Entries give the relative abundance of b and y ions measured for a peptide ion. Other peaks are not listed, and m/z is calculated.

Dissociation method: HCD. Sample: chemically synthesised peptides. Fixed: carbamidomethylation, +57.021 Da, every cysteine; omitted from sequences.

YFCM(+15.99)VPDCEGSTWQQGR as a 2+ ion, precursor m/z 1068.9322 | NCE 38
(175.119, 7.47) [y1] (232.140, 10.61) [y2] (311.139, 25.27) [b2] (360.199, 10.68) [y3] (471.170, 47.00) [b3] (488.258, 12.37) [y4]
(618.205, 13.79) [b4] (674.337, 10.66) [y5] (710.799, 6.97) [y12++] (775.385, 11.05) [y6] (862.417, 2.46) [y7] (919.438, 28.88) [y8]
(1048.481, 8.60) [y9] (1208.511, 41.58) [y10] (1323.538, 9.47) [y11] (1420.591, 100.00) [y12] (1519.659, 7.87) [y13]

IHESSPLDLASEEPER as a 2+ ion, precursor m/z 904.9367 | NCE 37
(175.119, 22.39) [y1] (251.150, 100.00) [b2] (380.193, 46.22) [b3] (401.214, 39.99) [y3] (467.225, 4.70) [b4] (530.257, 18.54) [y4]
(554.257, 3.09) [b5] (651.310, 2.51) [b6] (659.299, 3.42) [y5] (746.332, 10.11) [y6] (817.369, 13.32) [y7] (848.395, 4.72) [y15++]
(879.421, 3.44) [b8] (930.453, 52.10) [y8] (1045.480, 11.00) [y9] (1158.564, 6.74) [y10] (1255.616, 54.93) [y11] (1342.649, 18.68) [y12]
(1429.681, 38.62) [y13] (1558.723, 34.18) [y14]

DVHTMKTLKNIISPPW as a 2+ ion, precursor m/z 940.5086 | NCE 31
(205.097, 5.19) [y1] (302.150, 43.80) [y2] (352.162, 11.68) [b3] (399.203, 100.00) [y3] (453.209, 8.92) [b4] (486.235, 10.07) [y4]
(584.250, 2.96) [b5] (584.811, 5.09) [b10++] (712.345, 5.01) [b6] (789.937, 6.84) [b14++] (882.995, 4.24) [y15++] (926.476, 4.32) [b8]
(1054.571, 3.34) [b9] (1281.698, 3.71) [b11] (1394.782, 6.53) [b12] (1481.814, 6.95) [b13]

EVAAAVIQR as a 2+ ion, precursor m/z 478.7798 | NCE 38
(175.119, 29.98) [y1] (229.118, 19.38) [b2] (300.155, 6.84) [b3] (303.178, 13.95) [y2] (371.193, 2.00) [b4] (416.262, 39.01) [y3]
(442.230, 0.87) [b5] (515.330, 45.85) [y4] (586.367, 75.00) [y5] (657.404, 54.35) [y6] (728.441, 100.00) [y7] (827.510, 1.91) [y8]

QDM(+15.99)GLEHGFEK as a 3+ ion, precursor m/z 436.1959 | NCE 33
(147.113, 100.00) [y1] (244.093, 28.83) [b2] (276.155, 20.65) [y2] (309.156, 18.40) [y5++] (373.677, 6.52) [y6++] (423.224, 14.59) [y3]
(430.219, 13.95) [y7++] (458.730, 60.45) [y8++] (480.245, 68.07) [y4] (532.247, 38.23) [y9++] (589.761, 11.41) [y10++] (617.304, 56.15) [y5]
(746.347, 56.30) [y6] (859.431, 15.82) [y7] (916.452, 74.02) [y8]

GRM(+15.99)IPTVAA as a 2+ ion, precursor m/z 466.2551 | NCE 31
(161.092, 100.00) [y2] (260.160, 5.77) [y3] (286.155, 14.03) [b5++] (336.679, 17.25) [b6++] (361.165, 10.05) [b3] (386.213, 13.84) [b7++]
(421.731, 3.44) [b8++] (458.261, 3.65) [y5] (474.249, 34.96) [b4] (672.350, 88.72) [b6] (771.418, 75.54) [b7] (842.455, 8.88) [b8]

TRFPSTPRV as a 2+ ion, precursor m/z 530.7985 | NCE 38
(118.086, 6.74) [y1] (258.156, 47.80) [b2] (328.690, 14.92) [y6++] (371.240, 16.67) [y3] (402.224, 4.64) [y7++] (405.224, 19.58) [b3]
(472.259, 30.66) [b8++] (480.275, 11.71) [y8++] (559.320, 20.37) [y5] (589.309, 12.05) [b5] (656.373, 100.00) [y6] (690.357, 53.66) [b6]
(787.410, 5.44) [b7] (803.441, 68.55) [y7]

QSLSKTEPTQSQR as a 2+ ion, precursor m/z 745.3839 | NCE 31
(175.119, 7.81) [y1] (216.098, 13.61) [b2] (329.182, 13.50) [b3] (390.210, 7.62) [y3] (416.214, 8.97) [b4] (518.268, 2.78) [y4]
(537.781, 10.44) [y9++] (544.309, 2.11) [b5] (581.297, 15.58) [y10++] (637.839, 16.82) [y11++] (645.357, 1.74) [b6] (681.355, 16.88) [y12++]
(716.369, 100.00) [y6] (774.399, 14.64) [b7] (845.411, 40.55) [y7] (946.459, 96.34) [y8] (1074.554, 22.66) [y9] (1161.586, 34.64) [y10]
(1274.670, 7.39) [y11]

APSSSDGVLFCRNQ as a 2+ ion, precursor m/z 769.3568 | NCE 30
(147.076, 6.08) [y1] (169.097, 33.64) [b2] (256.129, 19.87) [b3] (261.119, 4.17) [y2] (343.161, 7.09) [b4] (417.220, 12.89) [y3]
(430.193, 5.41) [b5] (545.220, 14.76) [b6] (577.251, 42.02) [y4] (639.301, 1.12) [b12++] (696.322, 3.01) [b13++] (701.310, 10.97) [b8]
(724.320, 70.65) [y5] (733.838, 42.02) [y13++] (814.394, 5.64) [b9] (837.404, 100.00) [y6] (936.472, 15.87) [y7] (961.463, 1.90) [b10]
(993.493, 76.66) [y8] (1108.520, 33.18) [y9] (1195.552, 37.43) [y10] (1277.594, 1.62) [b12] (1282.584, 34.72) [y11] (1369.616, 57.18) [y12]
(1391.637, 3.39) [b13] (1466.669, 2.40) [y13]

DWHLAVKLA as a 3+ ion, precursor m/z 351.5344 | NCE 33
(203.139, 54.74) [y2] (215.655, 6.90) [y4++] (220.090, 2.36) [b3++] (331.234, 93.31) [y3] (376.245, 100.00) [y7++] (430.302, 40.67) [y4]
(439.172, 70.90) [b3] (469.285, 2.27) [y8++] (501.340, 27.44) [y5] (552.257, 14.29) [b4] (614.424, 12.42) [y6] (623.294, 12.32) [b5]
(751.482, 4.35) [y7]

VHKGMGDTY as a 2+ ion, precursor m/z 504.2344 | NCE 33
(182.081, 100.00) [y1] (237.135, 72.17) [b2] (283.129, 62.94) [y2] (305.660, 2.99) [b6++] (363.174, 21.91) [b7++] (365.230, 12.10) [b3]
(413.697, 22.53) [b8++] (422.251, 9.16) [b4] (454.700, 54.49) [y8++] (553.292, 10.24) [b5] (610.313, 20.84) [b6] (643.239, 2.76) [y6]
(725.340, 35.84) [b7] (771.334, 45.14) [y7] (826.388, 24.98) [b8] (908.393, 18.73) [y8]

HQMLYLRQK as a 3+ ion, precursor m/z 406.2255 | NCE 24
(147.113, 27.51) [y1] (266.125, 45.63) [b2] (272.682, 16.85) [y4++] (354.214, 21.91) [y5++] (397.165, 69.43) [b3] (410.756, 10.41) [y6++]
(431.272, 37.65) [y3] (471.753, 15.62) [b7++] (476.276, 39.87) [y7++] (510.249, 100.00) [b4] (535.782, 32.03) [b8++] (540.305, 53.81) [y8++]
(544.357, 74.61) [y4] (673.313, 25.98) [b5] (707.420, 68.99) [y5] (820.504, 11.52) [y6]

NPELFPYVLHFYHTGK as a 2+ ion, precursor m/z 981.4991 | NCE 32
(147.113, 2.72) [y1] (204.134, 4.17) [y2] (212.103, 100.00) [b2] (305.182, 15.37) [y3] (341.146, 96.09) [b3] (442.241, 16.54) [y4]
(454.230, 64.60) [b4] (551.296, 0.78) [y9++] (601.298, 14.86) [b5] (605.304, 16.48) [y5] (632.827, 0.89) [y10++] (681.354, 13.10) [y11++]
(698.351, 3.27) [b6] (752.373, 21.45) [y6] (754.888, 8.01) [y12++] (811.430, 2.16) [y13++] (861.414, 0.92) [b7] (875.951, 1.17) [y14++]
(879.936, 0.73) [b14++] (889.432, 25.32) [y7] (924.478, 3.08) [y15++] (960.483, 1.77) [b8] (1002.516, 16.88) [y8] (1101.584, 6.90) [y9]
(1210.625, 1.08) [b10] (1264.647, 6.54) [y10] (1357.694, 1.13) [b11] (1361.700, 86.33) [y11] (1508.769, 28.64) [y12] (1520.757, 1.12) [b12]
(1621.853, 7.83) [y13] (1657.816, 0.83) [b13] (1750.895, 1.52) [y14]